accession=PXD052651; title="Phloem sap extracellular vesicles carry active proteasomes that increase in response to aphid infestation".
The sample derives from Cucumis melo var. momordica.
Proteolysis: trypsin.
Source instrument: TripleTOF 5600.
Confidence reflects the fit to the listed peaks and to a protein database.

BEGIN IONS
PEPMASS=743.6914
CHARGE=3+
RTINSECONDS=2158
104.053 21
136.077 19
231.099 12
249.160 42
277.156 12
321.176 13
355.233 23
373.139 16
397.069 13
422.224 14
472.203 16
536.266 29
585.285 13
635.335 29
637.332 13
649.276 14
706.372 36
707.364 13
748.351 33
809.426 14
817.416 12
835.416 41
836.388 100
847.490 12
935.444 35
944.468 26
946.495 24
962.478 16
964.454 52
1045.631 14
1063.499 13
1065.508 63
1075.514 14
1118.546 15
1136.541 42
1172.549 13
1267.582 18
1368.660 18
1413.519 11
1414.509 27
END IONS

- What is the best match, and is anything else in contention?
  IYDEQVLTMATEEAVNTSSK (prob. 99%)

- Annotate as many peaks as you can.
  y3	321.176
y4	422.224
y5	536.266
y6	635.335
y7	706.372
y8	835.416
y9	964.454
y10	1065.508
y11	1136.541
y12	1267.582
b2	277.156
b5	649.276
b6	748.351
b8	962.478
b8-18	944.468
b9-18	1075.514
a2	249.160
internal TE	231.099
internal DEQV	472.203
Imm-M	104.053
Imm-Y	136.077

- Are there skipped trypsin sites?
  There are none.

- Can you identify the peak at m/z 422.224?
  Peak m/z 422.224 -> y4: the last 4 residues (TSSK), charge 1+.